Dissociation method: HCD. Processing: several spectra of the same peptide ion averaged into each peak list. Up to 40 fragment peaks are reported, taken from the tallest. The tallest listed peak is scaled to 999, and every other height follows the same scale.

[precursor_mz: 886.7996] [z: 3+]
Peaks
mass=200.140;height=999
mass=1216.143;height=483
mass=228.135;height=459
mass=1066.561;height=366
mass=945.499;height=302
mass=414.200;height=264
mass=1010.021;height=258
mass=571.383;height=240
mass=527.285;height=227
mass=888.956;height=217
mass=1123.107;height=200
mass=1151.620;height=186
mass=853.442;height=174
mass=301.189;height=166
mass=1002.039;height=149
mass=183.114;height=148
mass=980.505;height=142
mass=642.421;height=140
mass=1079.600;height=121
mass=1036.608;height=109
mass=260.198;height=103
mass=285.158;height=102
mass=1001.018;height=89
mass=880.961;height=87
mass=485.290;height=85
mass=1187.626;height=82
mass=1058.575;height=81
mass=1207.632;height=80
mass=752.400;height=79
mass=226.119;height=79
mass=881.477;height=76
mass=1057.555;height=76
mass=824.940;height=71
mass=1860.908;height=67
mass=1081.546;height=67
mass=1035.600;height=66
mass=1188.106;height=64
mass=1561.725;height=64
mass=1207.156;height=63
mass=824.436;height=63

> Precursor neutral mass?
2657.377 Da, the result of (m/z minus 1.00728) times 3.

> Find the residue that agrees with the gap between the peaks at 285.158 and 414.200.
Taking the difference yields 129.042, in agreement with glutamate (E), residue mass 129.043.

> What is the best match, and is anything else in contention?
NIGEILELAGC[+305.0682]DRLTIAPTLLK (confidence 0.99)

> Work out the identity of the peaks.
  200.14 a2
  228.14 b2
  260.20 y2
  285.16 b3
  414.20 b4
  527.29 b5
  571.38 y5
  642.42 y6
  853.44 y13²⁺
  888.96 y14²⁺
  945.50 y15²⁺
  1001.02 y16-H2O²⁺
  1010.02 y16²⁺
  1057.56 y17-H2O²⁺
  1066.56 y17²⁺
  1123.11 y18²⁺
  1187.63 y19²⁺
  1207.63 y20-NH3²⁺
  1216.14 y20²⁺

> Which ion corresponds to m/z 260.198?
The peak at m/z 260.198 belongs to y2, i.e. the last 2 residues (LK), charge 1+.

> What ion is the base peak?
The identity of the m/z 200.140 peak is a2: the first 2 residues (NI), charge 1+, minus CO.